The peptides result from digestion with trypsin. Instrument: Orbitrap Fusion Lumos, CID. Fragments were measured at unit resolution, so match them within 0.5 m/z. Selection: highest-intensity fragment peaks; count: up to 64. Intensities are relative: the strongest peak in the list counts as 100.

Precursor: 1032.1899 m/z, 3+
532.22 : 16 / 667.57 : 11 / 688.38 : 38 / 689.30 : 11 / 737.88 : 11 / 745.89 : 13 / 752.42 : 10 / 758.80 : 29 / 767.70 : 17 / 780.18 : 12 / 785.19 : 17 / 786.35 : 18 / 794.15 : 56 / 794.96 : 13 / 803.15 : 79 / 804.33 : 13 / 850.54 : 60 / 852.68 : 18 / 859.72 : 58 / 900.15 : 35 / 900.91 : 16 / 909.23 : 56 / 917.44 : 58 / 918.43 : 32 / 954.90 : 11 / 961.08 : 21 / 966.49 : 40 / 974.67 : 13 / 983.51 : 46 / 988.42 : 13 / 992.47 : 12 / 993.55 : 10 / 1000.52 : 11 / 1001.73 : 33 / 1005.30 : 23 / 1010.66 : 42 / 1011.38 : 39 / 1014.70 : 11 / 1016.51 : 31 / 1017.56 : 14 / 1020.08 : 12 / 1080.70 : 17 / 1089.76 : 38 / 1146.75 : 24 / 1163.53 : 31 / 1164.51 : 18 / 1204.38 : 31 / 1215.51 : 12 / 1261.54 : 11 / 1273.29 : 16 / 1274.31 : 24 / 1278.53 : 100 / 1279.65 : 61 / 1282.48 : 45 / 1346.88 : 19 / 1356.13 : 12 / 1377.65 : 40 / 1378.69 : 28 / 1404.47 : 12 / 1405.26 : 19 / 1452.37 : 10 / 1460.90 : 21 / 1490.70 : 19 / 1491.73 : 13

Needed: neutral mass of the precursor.
3093.548 Da, found by subtracting 1.00728 from the m/z and multiplying the difference by 3.

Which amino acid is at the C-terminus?
Arginine (R).

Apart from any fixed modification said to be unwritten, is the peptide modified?
Reportable modification: yes; a TMT 6/10/11-plex tag on K7 and oxidation on M17.

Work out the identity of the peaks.
532.22 -> y4 | 688.38 -> y6 | 917.44 -> y8 | 1016.51 -> y9 | 1163.53 -> y10 | 1278.53 -> y11 | 1377.65 -> y12 | 1490.70 -> y13 | 745.89 -> y13 2+ | 1274.31 -> y21 2+ | 1356.13 -> y22 2+ | 961.08 -> y24 3+ | 667.57 -> b10 2+ | 767.70 -> b12 2+ | 803.15 -> b13 2+ | 859.72 -> b14 2+ | 909.23 -> b15 2+ | 966.49 -> b16 2+ | 1089.76 -> b18 2+ | 1146.75 -> b19 2+ | 1204.38 -> b20 2+ | 1282.48 -> b22 2+ | 1404.47 -> b24 2+ | 1460.90 -> b25 2+ | 786.35 -> y7-NH3 | 1261.54 -> y11-NH3 | 1000.52 -> y18-H2O 2+ | 900.15 -> b15-H2O 2+ | 1080.70 -> b18-H2O 2+ | 1273.29 -> b22-H2O 2+ | 1346.88 -> b23 2+ or y22-H2O 2+ | 689.30 -> y6 isotope | 918.43 -> y8 isotope | 1017.56 -> y9 isotope | 1164.51 -> y10 isotope | 1279.65 -> y11 isotope | 1378.69 -> y12 isotope | 1491.73 -> y13 isotope

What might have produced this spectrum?
TLGLYGK[+229.1629]DQQEAALVDM[+15.9949]VNDGVEDLR
Reliability: 0.99

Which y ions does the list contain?
y4, y6, y8, y9, y10, y11, y12, y13, y21, y22 and y24.

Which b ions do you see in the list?
b10, b12, b13, b14, b15, b16, b18, b19, b20, b22, b24 and b25.

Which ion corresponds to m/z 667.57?
The peak at m/z 667.57 belongs to b10 2+, i.e. the first 10 residues (TLGLYGKDQQ), charge 2+.